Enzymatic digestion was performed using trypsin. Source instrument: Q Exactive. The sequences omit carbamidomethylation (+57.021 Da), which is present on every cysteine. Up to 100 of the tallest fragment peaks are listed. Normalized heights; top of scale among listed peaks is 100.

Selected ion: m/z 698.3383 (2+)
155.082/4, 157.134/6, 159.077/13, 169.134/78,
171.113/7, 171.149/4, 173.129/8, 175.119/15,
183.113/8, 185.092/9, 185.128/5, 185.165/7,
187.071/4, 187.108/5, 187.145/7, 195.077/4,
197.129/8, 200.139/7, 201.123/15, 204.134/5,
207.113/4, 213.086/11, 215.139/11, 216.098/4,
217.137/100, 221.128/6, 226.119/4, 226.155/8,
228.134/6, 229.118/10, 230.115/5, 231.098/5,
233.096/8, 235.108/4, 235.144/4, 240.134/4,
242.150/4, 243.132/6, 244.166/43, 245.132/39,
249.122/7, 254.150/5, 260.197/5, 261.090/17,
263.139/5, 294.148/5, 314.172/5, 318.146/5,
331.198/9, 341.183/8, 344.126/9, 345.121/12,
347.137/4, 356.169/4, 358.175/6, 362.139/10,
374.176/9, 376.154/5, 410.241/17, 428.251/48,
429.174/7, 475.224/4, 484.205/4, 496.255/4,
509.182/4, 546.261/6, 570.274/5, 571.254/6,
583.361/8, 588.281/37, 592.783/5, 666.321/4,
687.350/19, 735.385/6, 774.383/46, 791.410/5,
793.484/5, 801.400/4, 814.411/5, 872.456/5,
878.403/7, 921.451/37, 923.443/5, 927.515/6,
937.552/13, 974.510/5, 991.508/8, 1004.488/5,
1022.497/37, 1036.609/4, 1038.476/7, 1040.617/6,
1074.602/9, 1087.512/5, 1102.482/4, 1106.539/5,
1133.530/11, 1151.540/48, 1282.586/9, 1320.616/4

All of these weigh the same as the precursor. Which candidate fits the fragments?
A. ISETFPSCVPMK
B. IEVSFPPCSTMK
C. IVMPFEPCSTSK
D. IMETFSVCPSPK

Pick D, IMETFSVCPSPK. b and y ions matched to peaks: 2 for A, 2 for B, 2 for C and 13 for D.

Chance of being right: 99%
Peak labels:
m/z 185.092: int PS
m/z 187.108: int SV
m/z 207.113: int FS-CO
m/z 213.086: int ET-H2O
m/z 217.137: a2
m/z 221.128: int TF-CO
m/z 226.155: y2-H2O
m/z 231.098: int ET
m/z 233.096: int ME-CO
m/z 235.108: int FS
m/z 244.166: y2
m/z 245.132: b2
m/z 249.122: int TF
m/z 261.090: int ME
m/z 314.172: y3-NH3
m/z 331.198: y3
m/z 344.126: int MET-H2O
m/z 345.121: int CPS
m/z 347.137: int SVC
m/z 356.169: b3-H2O
m/z 362.139: int MET
m/z 374.176: b3
m/z 410.241: y4-H2O
m/z 428.251: y4
m/z 475.224: b4
m/z 570.274: y5-H2O
m/z 571.254: y5-NH3
m/z 588.281: y5
m/z 687.350: y6
m/z 774.383: y7
m/z 921.451: y8
m/z 1004.488: y9-H2O
m/z 1022.497: y9
m/z 1133.530: y10-H2O
m/z 1151.540: y10
m/z 1282.586: y11